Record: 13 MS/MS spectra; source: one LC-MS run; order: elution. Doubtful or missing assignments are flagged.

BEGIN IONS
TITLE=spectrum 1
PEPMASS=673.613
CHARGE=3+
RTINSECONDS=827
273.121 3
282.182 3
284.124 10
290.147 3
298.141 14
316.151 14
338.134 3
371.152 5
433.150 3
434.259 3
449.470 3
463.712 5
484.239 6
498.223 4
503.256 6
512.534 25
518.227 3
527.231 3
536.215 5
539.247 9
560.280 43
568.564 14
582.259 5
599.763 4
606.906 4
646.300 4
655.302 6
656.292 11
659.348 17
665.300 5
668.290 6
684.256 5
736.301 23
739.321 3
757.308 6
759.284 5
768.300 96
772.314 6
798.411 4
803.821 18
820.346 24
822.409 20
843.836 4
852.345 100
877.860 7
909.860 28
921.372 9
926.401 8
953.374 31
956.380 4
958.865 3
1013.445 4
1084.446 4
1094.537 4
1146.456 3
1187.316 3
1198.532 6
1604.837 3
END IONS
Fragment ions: no ion series assigned
Shortlist: no confident match

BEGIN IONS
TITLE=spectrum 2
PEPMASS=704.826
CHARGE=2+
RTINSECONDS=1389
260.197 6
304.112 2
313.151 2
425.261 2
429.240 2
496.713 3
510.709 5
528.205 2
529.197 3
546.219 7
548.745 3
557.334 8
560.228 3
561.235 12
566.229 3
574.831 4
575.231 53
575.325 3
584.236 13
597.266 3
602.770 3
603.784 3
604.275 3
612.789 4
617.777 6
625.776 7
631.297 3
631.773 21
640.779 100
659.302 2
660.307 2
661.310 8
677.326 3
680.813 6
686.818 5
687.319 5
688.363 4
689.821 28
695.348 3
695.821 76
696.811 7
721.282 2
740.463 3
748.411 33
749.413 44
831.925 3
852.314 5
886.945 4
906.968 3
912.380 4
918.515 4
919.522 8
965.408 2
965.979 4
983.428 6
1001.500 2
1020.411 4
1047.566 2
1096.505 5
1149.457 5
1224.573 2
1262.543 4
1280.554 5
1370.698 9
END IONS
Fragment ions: 260.20 y2 +LK, 557.33 y5 +PAE, 688.36 y6 +M, 912.38 y8 +GE[Cation:Ca], 983.43 y9 +A, 1096.51 y10 +L, 548.75 y10++, 1224.57 y11 +Q, 612.79 y11++, 661.31 y12++ +P, 313.15 b3 +SPQ, 721.28 b7, 852.31 b8 +M, 1020.41 b10 +PA, 1149.46 b11 +E, 1262.54 b12 +L, 965.41 y9-H2O, 603.78 y11-H2O++, 604.28 y11-NH3++, 695.82 parent-H2O++
Shortlist:
  SPQLAGEMPAELK and a calcium ion in place of two protons (+37.947 Da), position not fixed by the fragments, probability 0.90
Source protein: Phosphoribosyl transferase domain protein (MXAN_1075, Q1DDD8)

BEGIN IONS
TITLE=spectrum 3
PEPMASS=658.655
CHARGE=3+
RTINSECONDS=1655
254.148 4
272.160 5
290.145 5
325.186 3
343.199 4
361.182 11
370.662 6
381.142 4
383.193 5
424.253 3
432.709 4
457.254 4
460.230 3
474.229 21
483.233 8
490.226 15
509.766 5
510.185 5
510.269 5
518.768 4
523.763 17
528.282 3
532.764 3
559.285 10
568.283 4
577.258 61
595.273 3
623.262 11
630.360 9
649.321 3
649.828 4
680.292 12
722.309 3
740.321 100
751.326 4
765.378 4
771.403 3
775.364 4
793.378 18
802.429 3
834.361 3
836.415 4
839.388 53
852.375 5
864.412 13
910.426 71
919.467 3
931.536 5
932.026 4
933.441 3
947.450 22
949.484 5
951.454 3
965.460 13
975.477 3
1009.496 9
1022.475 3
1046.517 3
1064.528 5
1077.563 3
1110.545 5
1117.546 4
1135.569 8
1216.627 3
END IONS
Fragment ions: 290.15 y2 +DR, 361.18 y3 +A, 490.23 y4 +E, 577.26 y5 +S, 740.32 y6 +Y, 370.66 y6++, 839.39 y7 +V, 910.43 y8 +A, 1009.50 y9 +V, 1110.55 y10 +T, 381.14 b3 +TC[Trioxidation]K, 510.19 b4 +E, 623.26 b5 +L, 680.29 b6 +G, 793.38 b7 +I, 864.41 b8 +A, 432.71 b8++, 965.46 b9 +T, 483.23 b9++, 1064.53 b10 +V, 532.76 b10++, 1135.57 b11 +A, 568.28 b11++, 722.31 y6-H2O, 775.36 b7-H2O, 947.45 b9-H2O, 474.23 b9-H2O++, 1046.52 b10-H2O, 523.76 b10-H2O++, 1117.55 b11-H2O, 559.29 b11-H2O++, 1216.63 b12-H2O, 595.27 a5, 765.38 a7, 836.42 a8, 254.15 internal ATV-H2O, 272.16 internal ATV, 343.20 internal GIAT
Shortlist:
  TC[Trioxidation]KELGIATVAVYSEADR, probability 0.85
  other, probability 0.15
Modified residues: trioxidation on C2
Share of listed intensity explained: 85%
Source protein: Propionyl-CoA carboxylase, alpha subunit (pccA, Q1DDA2)

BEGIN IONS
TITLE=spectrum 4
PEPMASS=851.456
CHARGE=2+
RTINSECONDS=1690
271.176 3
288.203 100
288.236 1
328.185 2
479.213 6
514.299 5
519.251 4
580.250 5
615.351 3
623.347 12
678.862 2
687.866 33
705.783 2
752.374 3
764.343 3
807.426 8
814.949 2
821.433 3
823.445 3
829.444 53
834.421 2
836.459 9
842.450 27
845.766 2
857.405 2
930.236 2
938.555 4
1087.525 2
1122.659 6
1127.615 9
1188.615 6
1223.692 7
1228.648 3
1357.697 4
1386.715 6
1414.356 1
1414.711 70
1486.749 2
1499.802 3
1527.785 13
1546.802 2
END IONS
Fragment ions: 288.20 y2 +LR, 514.30 y4 +PE, 615.35 y5 +T, 938.56 y8 +PIL, 1122.66 y10 +PS, 1223.69 y11 +T, 687.87 y12++ +E[Cation:Na], 752.37 y13++ +E, 328.19 b3 +VVE, 479.21 b4 +E[Cation:Na], 580.25 b5 +T, 764.34 b7 +PS, 1188.62 b11, 1414.71 b13 +PE, 1527.79 b14 +L, 271.18 y2-NH3, 1357.70 y12-NH3, 678.86 y12-H2O++, 1486.75 y13-NH3, 1386.72 a13, 1499.80 a14, 842.45 parent-H2O++
Shortlist:
  VVEETPSPILTPELR and a sodium ion in place of a proton (+21.982 Da), position not fixed by the fragments, probability 0.90
Source protein: Propionyl-CoA carboxylase, alpha subunit (pccA, Q1DDA2)

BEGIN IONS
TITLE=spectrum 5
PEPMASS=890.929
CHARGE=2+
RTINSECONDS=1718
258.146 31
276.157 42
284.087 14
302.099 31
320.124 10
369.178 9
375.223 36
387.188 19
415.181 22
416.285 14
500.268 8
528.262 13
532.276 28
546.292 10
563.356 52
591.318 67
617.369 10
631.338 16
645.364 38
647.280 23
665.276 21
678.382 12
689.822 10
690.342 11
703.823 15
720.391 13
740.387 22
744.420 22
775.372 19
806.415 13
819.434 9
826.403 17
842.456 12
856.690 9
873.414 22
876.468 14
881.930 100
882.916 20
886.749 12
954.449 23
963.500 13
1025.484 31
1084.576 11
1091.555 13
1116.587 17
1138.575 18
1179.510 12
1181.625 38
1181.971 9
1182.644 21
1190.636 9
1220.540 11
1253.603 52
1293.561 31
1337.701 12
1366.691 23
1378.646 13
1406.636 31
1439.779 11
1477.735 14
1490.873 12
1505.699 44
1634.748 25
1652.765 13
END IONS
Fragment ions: 276.16 y2 +EK, 375.22 y3 +V, 954.45 y8, 1025.48 y9 +A, 1138.58 y10 +L, 1253.60 y11 +D, 1366.69 y12 +I, 740.39 y13++ +L, 826.40 y15++ +GD, 302.10 b3 +EGD, 415.18 b4 +L, 528.26 b5 +I, 1179.51 b11, 1293.56 b12 +N, 1406.64 b13 +I, 1505.70 b14 +V, 1634.75 b15 +E, 258.15 y2-H2O, 284.09 b3-H2O, 387.19 a4, 500.27 a5, 1378.65 a13, 881.93 parent-H2O++
Shortlist:
  EGDLIDLASNENIVEK with a sodium ion in place of a proton (+21.982 Da) (unlocalised), probability 0.90

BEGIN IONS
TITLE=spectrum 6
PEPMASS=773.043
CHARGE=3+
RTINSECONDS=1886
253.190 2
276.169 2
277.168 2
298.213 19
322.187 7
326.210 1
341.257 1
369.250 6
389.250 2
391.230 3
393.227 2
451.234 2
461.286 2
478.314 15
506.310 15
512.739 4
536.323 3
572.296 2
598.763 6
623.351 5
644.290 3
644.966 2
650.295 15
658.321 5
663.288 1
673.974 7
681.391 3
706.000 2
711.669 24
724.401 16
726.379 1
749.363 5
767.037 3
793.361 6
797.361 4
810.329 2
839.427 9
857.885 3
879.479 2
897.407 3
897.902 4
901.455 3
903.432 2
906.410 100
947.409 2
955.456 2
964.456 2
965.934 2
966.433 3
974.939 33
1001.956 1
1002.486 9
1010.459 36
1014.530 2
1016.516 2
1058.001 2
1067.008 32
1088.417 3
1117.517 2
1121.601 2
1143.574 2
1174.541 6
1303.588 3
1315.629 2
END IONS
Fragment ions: 276.17 y2 +TR, 389.25 y3 +L, 536.32 y4 +F, 623.35 y5 +S, 724.40 y6 +T, 839.43 y7 +D, 1002.49 y8 +Y, 1117.52 y9 +D, 1174.54 y10 +G, 1303.59 y11 +E, 857.89 y14++ +E[Cation:Na]FI, 906.41 y15++ +P, 974.94 y16++ +H, 1010.46 y17++ +A, 673.97 y17+++, 1067.01 y18++ +L, 711.67 y18+++, 749.36 y19+++ +I, 298.21 b3 +AIL, 369.25 b4 +A, 506.31 b5 +H, 901.46 b8 +PE[Cation:Na]F, 451.23 b8++, 1014.53 b9 +I, 1143.57 b10 +E, 572.30 b10++, 1315.63 b12 +GD, 658.32 b12++, 797.36 b14++ +YD, 897.41 y15-H2O++, 897.90 y15-NH3++, 965.93 y16-H2O++, 966.43 y16-NH3++, 1058.00 y18-H2O++, 341.26 a4, 478.31 a5, 767.04 parent-H2O+++, 322.19 internal LAH
Shortlist:
  AILAHPEFIEGDYDTSFLTR and a sodium ion in place of a proton (+21.982 Da), position not fixed by the fragments, probability 0.90
Source protein: Propionyl-CoA carboxylase, alpha subunit (pccA, Q1DDA2)

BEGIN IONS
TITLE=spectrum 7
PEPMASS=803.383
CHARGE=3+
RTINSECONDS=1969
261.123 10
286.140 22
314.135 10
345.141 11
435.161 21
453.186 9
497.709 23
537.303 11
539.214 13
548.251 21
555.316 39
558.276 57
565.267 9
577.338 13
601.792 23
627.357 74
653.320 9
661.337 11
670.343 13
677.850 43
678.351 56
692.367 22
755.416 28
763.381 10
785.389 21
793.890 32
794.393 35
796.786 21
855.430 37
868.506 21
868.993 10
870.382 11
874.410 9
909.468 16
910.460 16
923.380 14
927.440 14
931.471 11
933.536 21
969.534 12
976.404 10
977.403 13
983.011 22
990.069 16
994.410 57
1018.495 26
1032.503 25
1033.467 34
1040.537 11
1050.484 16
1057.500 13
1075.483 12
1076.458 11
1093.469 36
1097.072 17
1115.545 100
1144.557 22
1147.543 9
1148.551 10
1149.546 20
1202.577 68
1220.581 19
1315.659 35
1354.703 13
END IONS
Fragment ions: 577.34 y5, 692.37 y6 +D, 855.43 y7 +Y, 1018.50 y8 +Y, 1115.55 y9 +P, 558.28 y9++, 1202.58 y10 +S, 601.79 y10++, 1315.66 y11 +I, 286.14 b3 +LDG, 923.38 b9, 994.41 b10 +A, 976.40 b10-H2O, 1076.46 b11-NH3, 539.21 internal PYYD
Shortlist:
  LDGSN[Deamidated]GYTNAVISPYYDSMLVK, probability 0.70
  LDGSNGYTN[Deamidated]AVISPYYDSMLVK, probability 0.15
  other, probability 0.15
The site of the modification is ambiguous.
Source protein: Pyruvate carboxylase (pyc, Q1D5L2)

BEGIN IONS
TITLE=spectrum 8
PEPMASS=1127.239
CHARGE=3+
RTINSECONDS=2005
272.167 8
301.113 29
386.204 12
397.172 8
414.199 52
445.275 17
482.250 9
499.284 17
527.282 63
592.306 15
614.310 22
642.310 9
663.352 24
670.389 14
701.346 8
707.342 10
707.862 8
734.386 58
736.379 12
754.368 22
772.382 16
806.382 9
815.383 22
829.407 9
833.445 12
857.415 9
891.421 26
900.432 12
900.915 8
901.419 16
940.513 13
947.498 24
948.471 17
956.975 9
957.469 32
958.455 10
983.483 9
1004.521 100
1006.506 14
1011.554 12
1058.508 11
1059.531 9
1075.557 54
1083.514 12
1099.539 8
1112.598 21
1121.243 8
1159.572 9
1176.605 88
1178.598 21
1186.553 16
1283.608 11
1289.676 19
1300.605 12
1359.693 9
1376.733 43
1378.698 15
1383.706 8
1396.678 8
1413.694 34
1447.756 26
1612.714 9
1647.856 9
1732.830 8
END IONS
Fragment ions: 445.28 y5, 592.31 y6 +M[Oxidation], 663.35 y7 +A, 734.39 y8 +A, 833.45 y9 +V, 947.50 y10 +N, 1004.52 y11 +G, 1075.56 y12 +A, 1176.61 y13 +T, 1289.68 y14 +L, 1376.73 y15 +S, 1447.76 y16 +A, 1647.86 y18 +SL, 301.11 b3 +N[Deamidated]GQ, 414.20 b4 +L, 527.28 b5 +I, 614.31 b6 +S, 701.35 b7 +S, 772.38 b8 +A, 829.41 b9 +G, 957.47 b10 +Q, 1058.51 b11 +T, 1186.55 b12 +Q, 1300.61 b13 +N, 1413.69 b14 +I, 670.39 y8-CH4SO, 1011.55 y12-CH4SO, 1112.60 y13-CH4SO, 1159.57 y13-NH3, 1359.69 y15-NH3, 397.17 b4-NH3, 754.37 b8-H2O, 1283.61 b13-NH3, 1396.68 b14-NH3, 1612.71 b16-NH3, 386.20 a4, 499.28 a5
Shortlist:
  N[Deamidated]GQLISSAGQTQNIDTTSLASLTAGNVAAM[Oxidation]GGLAK picked at isotope +2, probability 0.85
  other, probability 0.15
Modified residues: deamidation on N1 and oxidation on M30
Share of listed intensity explained: 75%
Source protein: Gliding motility protein MglB (mglB, Q1DB03)

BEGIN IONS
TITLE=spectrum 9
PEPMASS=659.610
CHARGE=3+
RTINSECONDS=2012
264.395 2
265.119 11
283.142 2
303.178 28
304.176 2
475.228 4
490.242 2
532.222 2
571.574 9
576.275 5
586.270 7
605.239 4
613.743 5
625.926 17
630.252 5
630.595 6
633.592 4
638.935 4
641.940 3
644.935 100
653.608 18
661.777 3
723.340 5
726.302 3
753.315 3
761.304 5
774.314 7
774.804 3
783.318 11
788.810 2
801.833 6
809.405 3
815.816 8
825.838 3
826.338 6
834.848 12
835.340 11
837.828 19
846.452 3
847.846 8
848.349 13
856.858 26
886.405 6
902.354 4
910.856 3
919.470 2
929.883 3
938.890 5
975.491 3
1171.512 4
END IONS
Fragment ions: 303.18 y3 +GAR, 475.23 y5 +GD, 576.28 y6 +T, 723.34 y7 +F, 886.41 y8 +Y, 1171.51 y11 +PGM, 586.27 y11++, 726.30 y13++ +E[Cation:Ca]L, 783.32 y14++ +N, 856.86 y15++ +F, 571.57 y15+++, 625.93 y16+++ +Y, 265.12 b2 +TY, 774.31 y14-H2O++, 774.80 y14-NH3++, 847.85 y15-H2O++, 848.35 y15-NH3++, 929.88 y16-NH3++, 653.61 parent-H2O+++
Shortlist:
  TYFNELPGMYFTGDGAR, carrying a calcium ion in place of two protons (+37.947 Da) at an undetermined site, probability 0.90
Source protein: Acetyl-coenzyme A synthetase (acsA, Q1D984)

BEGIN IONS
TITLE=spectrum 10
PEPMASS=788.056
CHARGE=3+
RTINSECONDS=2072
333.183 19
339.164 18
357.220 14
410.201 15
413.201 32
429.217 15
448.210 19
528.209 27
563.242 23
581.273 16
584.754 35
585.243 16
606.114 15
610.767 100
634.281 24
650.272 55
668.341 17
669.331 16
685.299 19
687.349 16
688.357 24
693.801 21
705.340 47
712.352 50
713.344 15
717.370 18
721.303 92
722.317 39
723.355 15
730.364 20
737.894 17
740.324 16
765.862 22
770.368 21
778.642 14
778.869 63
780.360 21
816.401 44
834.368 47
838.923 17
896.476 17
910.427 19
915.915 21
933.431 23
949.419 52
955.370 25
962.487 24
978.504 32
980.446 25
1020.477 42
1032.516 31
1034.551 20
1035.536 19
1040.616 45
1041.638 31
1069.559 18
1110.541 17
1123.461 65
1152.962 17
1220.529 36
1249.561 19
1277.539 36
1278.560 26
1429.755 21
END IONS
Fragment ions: 333.18 y3 +SAR, 448.21 y4 +D, 563.24 y5 +D, 650.27 y6 +S, 721.30 y7 +A, 949.42 y9 +DL, 1020.48 y10 +A, 816.40 b8, 685.30 b7-H2O
Shortlist:
  AETSSLNIPTVDLADLASDDSAR picked at isotope +1, probability 0.90
Modified residues: none
Share of listed intensity explained: 20%
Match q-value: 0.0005
Source protein: Non-haem dioxygenase N-terminal domain-containing protein (MXAN_3878, Q1D5L5)

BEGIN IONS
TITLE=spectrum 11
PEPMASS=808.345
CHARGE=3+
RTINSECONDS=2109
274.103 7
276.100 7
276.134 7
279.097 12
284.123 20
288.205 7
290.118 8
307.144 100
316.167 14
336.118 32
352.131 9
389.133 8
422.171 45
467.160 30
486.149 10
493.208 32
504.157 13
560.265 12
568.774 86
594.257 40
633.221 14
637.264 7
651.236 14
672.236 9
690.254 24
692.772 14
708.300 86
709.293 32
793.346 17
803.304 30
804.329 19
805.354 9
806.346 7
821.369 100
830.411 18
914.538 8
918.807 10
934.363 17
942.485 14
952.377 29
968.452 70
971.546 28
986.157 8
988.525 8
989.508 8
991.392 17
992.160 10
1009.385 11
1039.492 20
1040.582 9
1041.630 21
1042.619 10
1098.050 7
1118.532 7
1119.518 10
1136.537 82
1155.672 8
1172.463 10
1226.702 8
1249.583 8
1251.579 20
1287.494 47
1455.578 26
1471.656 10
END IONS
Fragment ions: 307.14 y2 +C[Carbamidomethyl]K, 422.17 y3 +N[Deamidated], 493.21 y4 +A, 594.26 y5 +T, 708.30 y6 +N, 968.45 y8 +FL, 1039.49 y9 +A, 1136.54 y10 +P, 568.77 y10++, 1251.58 y11 +D, 1471.66 y13 +GY, 274.10 b3 +TGD, 389.13 b4 +D, 504.16 b5 +D, 651.24 b6 +F, 952.38 b9 +GLM, 1009.39 b10 +G, 1172.46 b11 +Y, 1287.49 b12 +D, 1455.58 b14 +PA, 290.12 y2-NH3, 1118.53 y10-H2O, 1119.52 y10-NH3, 560.27 y10-NH3++, 793.35 y14-NH3++, 486.15 b5-H2O, 633.22 b6-H2O, 934.36 b9-H2O, 991.39 b10-H2O, 279.10 internal YD, 284.12 internal DPA, 316.17 internal PAF, 336.12 internal GYD, 352.13 internal MGY, 467.16 internal MGYD
Shortlist:
  TGDDDFGLMGYDPAFLNTAN[Deamidated]C[Carbamidomethyl]K, probability 0.99
Modified residues: deamidation on N20 and carbamidomethylation on C21
Share of listed intensity explained: 68%
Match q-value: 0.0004
Source protein: Citrate synthase (gltA, Q1D6L0)

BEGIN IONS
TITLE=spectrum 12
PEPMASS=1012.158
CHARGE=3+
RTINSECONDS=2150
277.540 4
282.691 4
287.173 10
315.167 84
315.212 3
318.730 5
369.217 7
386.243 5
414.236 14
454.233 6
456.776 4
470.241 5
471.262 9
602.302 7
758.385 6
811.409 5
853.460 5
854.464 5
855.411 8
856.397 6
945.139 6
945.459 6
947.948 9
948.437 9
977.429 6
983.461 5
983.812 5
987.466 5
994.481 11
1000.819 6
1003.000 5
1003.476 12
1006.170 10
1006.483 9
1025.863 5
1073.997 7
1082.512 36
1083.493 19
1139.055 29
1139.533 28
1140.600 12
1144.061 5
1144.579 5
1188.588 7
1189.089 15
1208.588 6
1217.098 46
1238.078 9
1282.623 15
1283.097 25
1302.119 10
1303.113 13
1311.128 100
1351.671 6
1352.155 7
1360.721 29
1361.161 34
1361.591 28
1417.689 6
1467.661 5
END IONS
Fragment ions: 470.24 y4, 854.46 y8, 1140.60 y11 +AQS, 977.43 y18++, 1082.51 y20++ +PL, 1139.06 y21++ +L, 1188.59 y22++ +V, 1217.10 y23++ +G, 1282.62 y24++ +M, 1311.13 y25++ +G, 945.14 y27+++ +LV, 315.17 b3 +SNL, 414.24 b4 +V, 471.26 b5 +G, 602.30 b6 +M, 758.39 b8 +GV, 1074.00 y20-NH3++, 1208.59 y23-NH3++, 1302.12 y25-H2O++, 1351.67 y26-H2O++, 1352.16 y26-NH3++, 454.23 b5-NH3, 853.46 b9-H2O, 287.17 a3, 386.24 a4, 1006.17 parent-H2O+++, 1006.48 parent-NH3+++, 1189.09 y22++ isotope
Shortlist:
  SNLVGMGVLPLQFEAGQDAQSLGLTGHEK and a calcium ion in place of two protons (+37.947 Da), position not fixed by the fragments, probability 0.40
  other, probability 0.60

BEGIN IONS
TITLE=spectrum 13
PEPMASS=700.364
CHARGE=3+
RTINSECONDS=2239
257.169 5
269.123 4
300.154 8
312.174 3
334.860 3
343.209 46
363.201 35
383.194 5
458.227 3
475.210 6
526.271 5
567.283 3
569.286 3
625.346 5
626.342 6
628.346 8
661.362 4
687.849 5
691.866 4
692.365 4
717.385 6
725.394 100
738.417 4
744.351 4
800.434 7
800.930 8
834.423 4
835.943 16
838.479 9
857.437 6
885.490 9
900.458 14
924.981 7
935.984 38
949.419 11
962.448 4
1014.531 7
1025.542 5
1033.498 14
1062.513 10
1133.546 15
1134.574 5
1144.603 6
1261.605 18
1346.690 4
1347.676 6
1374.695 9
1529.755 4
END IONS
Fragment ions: 343.21 y3 +PAR, 458.23 y4 +D, 628.35 y6 +GI, 725.39 y7 +P, 363.20 y7++, 838.48 y8 +L, 800.43 y15++, 835.94 y16++ +A, 900.46 y17++ +E, 935.98 y18++ +A, 300.15 b3 +DIA, 949.42 b9, 1062.51 b10 +L, 1133.55 b11 +A, 1261.61 b12 +Q, 1374.70 b13 +L, 1346.69 a13, 383.19 internal PGID, 800.93 y15++ isotope
Shortlist:
  DIAEANAELLAQLPGIDPAR plus a sodium ion in place of a proton (+21.982 Da), site not determined, probability 0.90
Source protein: Transcription termination/antitermination protein NusA (nusA, Q1DAM8)

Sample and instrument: The sample derives from Myxococcus xanthus DK 1622. Conditions of this sample: strain: DK1622 background; material: cells. Proteolysis was carried out with trypsin. Recorded with HCD fragmentation (instrument: Orbitrap Exploris 480).